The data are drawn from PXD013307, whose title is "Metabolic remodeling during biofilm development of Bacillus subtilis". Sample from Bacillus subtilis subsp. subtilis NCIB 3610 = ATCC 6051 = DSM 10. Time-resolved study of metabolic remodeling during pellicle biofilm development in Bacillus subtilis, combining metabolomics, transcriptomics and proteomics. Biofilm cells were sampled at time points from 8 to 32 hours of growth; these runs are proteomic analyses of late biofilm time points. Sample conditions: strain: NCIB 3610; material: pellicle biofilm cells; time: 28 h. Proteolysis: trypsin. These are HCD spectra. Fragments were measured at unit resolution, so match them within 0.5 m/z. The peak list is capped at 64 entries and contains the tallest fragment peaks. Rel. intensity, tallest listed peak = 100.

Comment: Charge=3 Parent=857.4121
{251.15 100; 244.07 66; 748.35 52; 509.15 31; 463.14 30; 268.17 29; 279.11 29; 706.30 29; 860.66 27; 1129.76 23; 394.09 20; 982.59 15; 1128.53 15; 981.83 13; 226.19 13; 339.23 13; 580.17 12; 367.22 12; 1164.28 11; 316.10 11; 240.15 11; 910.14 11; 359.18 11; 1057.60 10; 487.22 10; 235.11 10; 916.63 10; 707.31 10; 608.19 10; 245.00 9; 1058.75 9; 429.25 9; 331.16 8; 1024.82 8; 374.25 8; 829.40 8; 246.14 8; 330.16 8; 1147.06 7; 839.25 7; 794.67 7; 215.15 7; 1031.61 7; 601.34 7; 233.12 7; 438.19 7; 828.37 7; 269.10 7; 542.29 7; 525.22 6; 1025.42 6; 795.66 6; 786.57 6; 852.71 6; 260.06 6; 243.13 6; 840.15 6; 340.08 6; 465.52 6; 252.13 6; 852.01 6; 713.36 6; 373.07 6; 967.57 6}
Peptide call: DYDDVMQAVDEAIKRDPHIDPK, strong
Formula: C110H172N30O39S
Precursor mass error: +1.0 ppm
Matched intensity: 44%
Bond coverage: 9 of 21
Protein: Uncharacterized peptidase YuxL (yuxL, P39839)
Protein positions: 489-510
Taxon: Bacillus subtilis
Observed mass: 2569.214 Da
Stretches of unproven order: D1-Y2, A8-D16, P17-I19, P21-K22
Fragment ions: 226.19 is y2-H2O, 244.07 is y2, 251.15 is a2, 279.11 is b2, 359.18 is y3, 394.09 is b3, 509.15 is b4, 580.17 is a5, 608.19 is b5, 706.30 is y6, 707.31 is y6+i, 852.71 is y15^2, 916.63 is y16^2, 981.83 is b17^2 or y17^2, 1031.61 is y18^2, 1147.06 is y20^2, 1164.28 is b20^2